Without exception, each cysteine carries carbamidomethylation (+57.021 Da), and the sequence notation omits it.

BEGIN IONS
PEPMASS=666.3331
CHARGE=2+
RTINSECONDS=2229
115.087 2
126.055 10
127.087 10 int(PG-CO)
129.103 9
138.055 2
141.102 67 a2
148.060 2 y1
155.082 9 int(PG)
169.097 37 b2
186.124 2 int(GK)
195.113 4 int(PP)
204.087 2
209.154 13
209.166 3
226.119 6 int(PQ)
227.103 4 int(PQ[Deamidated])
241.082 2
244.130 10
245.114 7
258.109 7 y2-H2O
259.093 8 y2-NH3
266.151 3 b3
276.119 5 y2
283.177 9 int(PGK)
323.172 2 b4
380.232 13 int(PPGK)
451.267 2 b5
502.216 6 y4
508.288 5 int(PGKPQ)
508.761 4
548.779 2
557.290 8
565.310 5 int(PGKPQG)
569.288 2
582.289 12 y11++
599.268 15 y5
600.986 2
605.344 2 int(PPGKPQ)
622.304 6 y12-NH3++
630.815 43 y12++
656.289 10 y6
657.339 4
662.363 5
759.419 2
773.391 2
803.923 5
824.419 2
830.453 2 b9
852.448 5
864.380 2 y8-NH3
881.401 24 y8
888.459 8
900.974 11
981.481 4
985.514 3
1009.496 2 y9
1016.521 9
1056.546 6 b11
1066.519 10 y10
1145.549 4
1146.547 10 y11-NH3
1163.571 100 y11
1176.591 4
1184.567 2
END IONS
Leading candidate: APPGKPQGPPQ[Deamidated]QE (very strong, 99%)
Elemental formula: C58H90N16O20; Calculated mass: 1330.6517 Da; Intensity explained: 75%; Bonds covered: 10 of 12; Order not shown by the fragments: P6-Q7, P10-Q11

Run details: Material from Homo sapiens was analysed. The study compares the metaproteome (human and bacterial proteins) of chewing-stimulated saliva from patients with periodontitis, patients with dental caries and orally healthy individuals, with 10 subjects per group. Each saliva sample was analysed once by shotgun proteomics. The sample: material: stimulated saliva; extract: LysC and trypsin digest; method: nano-LC C18 reversed phase, Q Exactive HF, top12 DDA HCD. Fragmentation: HCD.